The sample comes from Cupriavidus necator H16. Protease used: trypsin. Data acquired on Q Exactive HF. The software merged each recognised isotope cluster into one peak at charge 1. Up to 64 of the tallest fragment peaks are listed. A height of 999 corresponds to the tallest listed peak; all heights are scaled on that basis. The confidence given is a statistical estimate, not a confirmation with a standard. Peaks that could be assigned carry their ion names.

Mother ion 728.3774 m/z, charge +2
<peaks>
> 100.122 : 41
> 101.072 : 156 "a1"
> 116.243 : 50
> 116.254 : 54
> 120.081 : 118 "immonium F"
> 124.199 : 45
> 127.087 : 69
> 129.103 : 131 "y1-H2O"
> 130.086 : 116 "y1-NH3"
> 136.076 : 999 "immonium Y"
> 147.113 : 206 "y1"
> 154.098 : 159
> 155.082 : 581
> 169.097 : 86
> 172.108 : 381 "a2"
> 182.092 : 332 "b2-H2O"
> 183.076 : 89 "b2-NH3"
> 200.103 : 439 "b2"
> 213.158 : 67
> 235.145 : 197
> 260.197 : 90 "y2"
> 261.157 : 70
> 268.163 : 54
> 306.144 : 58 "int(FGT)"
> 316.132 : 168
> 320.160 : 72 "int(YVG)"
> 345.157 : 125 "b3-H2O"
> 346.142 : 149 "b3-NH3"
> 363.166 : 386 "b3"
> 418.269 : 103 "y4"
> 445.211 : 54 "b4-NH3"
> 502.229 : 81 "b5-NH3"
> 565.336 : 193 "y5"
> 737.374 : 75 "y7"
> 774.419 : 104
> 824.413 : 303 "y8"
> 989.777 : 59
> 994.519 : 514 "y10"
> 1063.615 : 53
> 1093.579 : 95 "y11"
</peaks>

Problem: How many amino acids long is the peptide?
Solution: 14 residues in total.

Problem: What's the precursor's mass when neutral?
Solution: The value is 1454.740 Da, the product of (m/z − 1.00728) and 2.

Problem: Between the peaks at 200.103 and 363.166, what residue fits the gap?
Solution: They sit 163.063 apart, and that matches tyrosine (Y) (residue mass 163.063).

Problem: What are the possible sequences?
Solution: QAYVGLSGDFGTIK [high]